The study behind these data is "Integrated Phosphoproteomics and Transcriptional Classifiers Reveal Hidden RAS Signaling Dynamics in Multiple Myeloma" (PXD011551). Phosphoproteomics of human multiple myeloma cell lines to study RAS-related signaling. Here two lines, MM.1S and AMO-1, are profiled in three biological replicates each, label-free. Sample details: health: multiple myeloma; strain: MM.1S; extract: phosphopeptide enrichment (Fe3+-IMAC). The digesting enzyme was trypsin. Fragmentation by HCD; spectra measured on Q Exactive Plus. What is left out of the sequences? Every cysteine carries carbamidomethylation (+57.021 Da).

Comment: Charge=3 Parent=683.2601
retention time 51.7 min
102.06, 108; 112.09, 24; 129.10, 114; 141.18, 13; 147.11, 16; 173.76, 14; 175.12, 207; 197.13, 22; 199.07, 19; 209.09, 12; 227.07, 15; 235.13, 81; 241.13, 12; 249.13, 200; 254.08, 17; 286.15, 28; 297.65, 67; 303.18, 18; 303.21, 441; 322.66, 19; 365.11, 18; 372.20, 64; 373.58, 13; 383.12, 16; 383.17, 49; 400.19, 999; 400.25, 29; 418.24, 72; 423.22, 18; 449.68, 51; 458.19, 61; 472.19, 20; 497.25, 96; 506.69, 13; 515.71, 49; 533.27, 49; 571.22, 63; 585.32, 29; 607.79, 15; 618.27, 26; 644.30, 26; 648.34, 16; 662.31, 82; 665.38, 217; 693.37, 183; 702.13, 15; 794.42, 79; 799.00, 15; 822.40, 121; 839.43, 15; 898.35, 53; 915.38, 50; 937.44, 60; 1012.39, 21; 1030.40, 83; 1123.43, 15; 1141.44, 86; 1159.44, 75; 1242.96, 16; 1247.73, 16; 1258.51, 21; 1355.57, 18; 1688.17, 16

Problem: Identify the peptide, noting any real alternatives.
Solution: RENPPVEDS[Phospho]S[Phospho]DEDDKR
How sure: 99%

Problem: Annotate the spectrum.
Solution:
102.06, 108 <imm. E>; 112.09, 24 <imm. R-NH3>; 129.10, 114 <?>; 141.18, 13 <?>; 147.11, 16 <?>; 173.76, 14 <?>; 175.12, 207 <y1>; 197.13, 22 <int PV>; 199.07, 19 <?>; 209.09, 12 <?>; 227.07, 15 <?>; 235.13, 81 <?>; 241.13, 12 <?>; 249.13, 200 <b4(2+)>; 254.08, 17 <?>; 286.15, 28 <b2>; 297.65, 67 <b5(2+)>; 303.18, 18 <?>; 303.21, 441 <y2>; 322.66, 19 <y5-H2O(2+)>; 365.11, 18 <?>; 372.20, 64 <a3>; 373.58, 13 <?>; 383.12, 16 <?>; 383.17, 49 <b3-NH3>; 400.19, 999 <b3>; 400.25, 29 <?>; 418.24, 72 <y3>; 423.22, 18 <int PPVE>; 449.68, 51 <?>; 458.19, 61 <?>; 472.19, 20 <?>; 497.25, 96 <b4>; 506.69, 13 <?>; 515.71, 49 <?>; 533.27, 49 <y4>; 571.22, 63 <?>; 585.32, 29 <?>; 607.79, 15 <?>; 618.27, 26 <?>; 644.30, 26 <y5-H2O>; 648.34, 16 <?>; 662.31, 82 <y5>; 665.38, 217 <a6>; 693.37, 183 <b6>; 702.13, 15 <?>; 794.42, 79 <a7>; 799.00, 15 <?>; 822.40, 121 <b7>; 839.43, 15 <?>; 898.35, 53 <?>; 915.38, 50 <?>; 937.44, 60 <b8>; 1012.39, 21 <?>; 1030.40, 83 <?>; 1123.43, 15 <?>; 1141.44, 86 <?>; 1159.44, 75 <?>; 1242.96, 16 <?>; 1247.73, 16 <?>; 1258.51, 21 <?>; 1355.57, 18 <?>; 1688.17, 16 <?>

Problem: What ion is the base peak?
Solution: m/z 400.19 is identified as b3, representing the first 3 residues (REN), charge 1+.

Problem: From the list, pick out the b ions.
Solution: b2, b3, b4, b5, b6, b7 and b8.